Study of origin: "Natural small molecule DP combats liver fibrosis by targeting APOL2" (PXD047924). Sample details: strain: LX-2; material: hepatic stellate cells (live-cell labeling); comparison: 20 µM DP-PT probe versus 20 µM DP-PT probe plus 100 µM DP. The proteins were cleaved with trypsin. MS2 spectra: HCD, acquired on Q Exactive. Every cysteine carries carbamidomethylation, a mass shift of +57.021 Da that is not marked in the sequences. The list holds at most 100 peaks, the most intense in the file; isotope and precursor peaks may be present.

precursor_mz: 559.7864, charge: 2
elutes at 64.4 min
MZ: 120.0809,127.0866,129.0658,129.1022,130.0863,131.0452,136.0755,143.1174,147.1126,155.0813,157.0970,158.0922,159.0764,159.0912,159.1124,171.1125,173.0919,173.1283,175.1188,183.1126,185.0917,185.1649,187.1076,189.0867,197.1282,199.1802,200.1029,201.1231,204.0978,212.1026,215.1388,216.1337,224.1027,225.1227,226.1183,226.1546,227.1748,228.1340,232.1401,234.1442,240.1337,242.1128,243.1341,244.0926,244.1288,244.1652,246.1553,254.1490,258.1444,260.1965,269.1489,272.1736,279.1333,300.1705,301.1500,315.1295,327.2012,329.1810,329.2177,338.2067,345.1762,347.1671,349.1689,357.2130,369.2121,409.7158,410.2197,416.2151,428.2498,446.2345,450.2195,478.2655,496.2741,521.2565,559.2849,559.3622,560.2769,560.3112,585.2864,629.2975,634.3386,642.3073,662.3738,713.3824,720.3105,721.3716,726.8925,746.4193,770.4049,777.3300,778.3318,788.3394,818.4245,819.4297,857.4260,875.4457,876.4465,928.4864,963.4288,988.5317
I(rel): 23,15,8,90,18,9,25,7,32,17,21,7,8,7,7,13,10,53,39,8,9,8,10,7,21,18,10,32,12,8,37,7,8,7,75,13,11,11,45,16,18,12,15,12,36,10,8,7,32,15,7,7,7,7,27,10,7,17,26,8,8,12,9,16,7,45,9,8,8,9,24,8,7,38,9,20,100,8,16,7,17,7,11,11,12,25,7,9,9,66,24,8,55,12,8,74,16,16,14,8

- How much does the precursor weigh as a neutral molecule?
  Mass (neutral) 1117.558 Da, computed as (m/z − 1.00728) × 2.

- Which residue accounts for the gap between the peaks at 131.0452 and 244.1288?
  Observed difference: 113.0836. Matching residue: leucine or isoleucine (L/I). Residue mass: 113.0841.

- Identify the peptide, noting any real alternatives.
  * [Carbamyl]-SLGPSLATDKS (85%)

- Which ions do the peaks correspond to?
  b1 131.0452 | a2 216.1337 | int GPS-H2O 224.1027 | b2-H2O 226.1183 | y2 234.1442 | int GPS 242.1128 | b2 244.1288 | b3 301.1500 | int TDK 345.1762 | y3 349.1689 | int PSLA 369.2121 | y8++ 409.7158 | y8++ isotope 410.2197 | int ATDK 416.2151 | y4 450.2195 | y5 521.2565 | int PSLATD 585.2864 | y6 634.3386 | y7 721.3716 | b8 770.4049 | y8 818.4245 | y8 isotope 819.4297 | y9 875.4457 | y9 isotope 876.4465 | y10 988.5317

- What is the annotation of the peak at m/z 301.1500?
  m/z 301.1500 = b3; the first 3 residues (SLG), charge 1+.

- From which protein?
  Thioredoxin-related transmembrane protein 1 (TMX1, Q9H3N1), residues 270 to 280.

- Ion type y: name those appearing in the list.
  y2, y3, y4, y5, y6, y7, y8, y9 and y10.

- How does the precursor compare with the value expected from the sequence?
  A theoretical m/z of 559.7880 puts the error at -2.9 ppm.